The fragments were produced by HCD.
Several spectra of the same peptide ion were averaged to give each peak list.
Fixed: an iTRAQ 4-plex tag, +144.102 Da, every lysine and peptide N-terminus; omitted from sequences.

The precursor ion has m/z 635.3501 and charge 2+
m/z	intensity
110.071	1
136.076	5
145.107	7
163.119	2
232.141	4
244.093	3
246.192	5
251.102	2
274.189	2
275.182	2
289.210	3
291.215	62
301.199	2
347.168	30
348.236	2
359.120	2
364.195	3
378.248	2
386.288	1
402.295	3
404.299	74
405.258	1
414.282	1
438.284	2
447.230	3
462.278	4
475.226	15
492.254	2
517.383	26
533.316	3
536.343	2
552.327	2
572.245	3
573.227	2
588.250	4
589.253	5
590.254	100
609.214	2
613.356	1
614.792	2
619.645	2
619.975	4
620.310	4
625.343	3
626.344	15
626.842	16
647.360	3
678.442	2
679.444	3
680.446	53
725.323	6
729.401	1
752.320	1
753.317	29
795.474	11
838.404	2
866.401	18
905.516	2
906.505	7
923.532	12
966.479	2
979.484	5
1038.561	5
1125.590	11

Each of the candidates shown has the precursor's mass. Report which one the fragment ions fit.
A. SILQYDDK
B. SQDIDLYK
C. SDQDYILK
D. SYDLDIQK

Choose C, SDQDYILK. b and y ion matches: 4 for A, 6 for B, 14 for C and 5 for D.

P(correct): 99%
Marked peaks: 136.076 [Imm-Y], 145.107 [whole tag], 232.141 [b(1)], 244.093 [internal-DQ], 274.189 [y(1)-NH3], 291.215 [y(1)], 347.168 [b(2)], 359.120 [internal-DQD], 386.288 [y(2)-H2O], 404.299 [y(2)], 447.230 [a(3)], 475.226 [b(3)], 517.383 [y(3)], 572.245 [b(4)-H2O], 573.227 [b(4)-NH3], 590.254 [b(4)], 626.344 [precursor-H2O^2+], 626.842 [precursor-NH3^2+], 680.446 [y(4)], 725.323 [a(5)], 753.317 [b(5)], 795.474 [y(5)], 838.404 [a(6)], 866.401 [b(6)], 905.516 [y(6)-H2O], 906.505 [y(6)-NH3], 923.532 [y(6)], 979.484 [b(7)], 1038.561 [y(7)]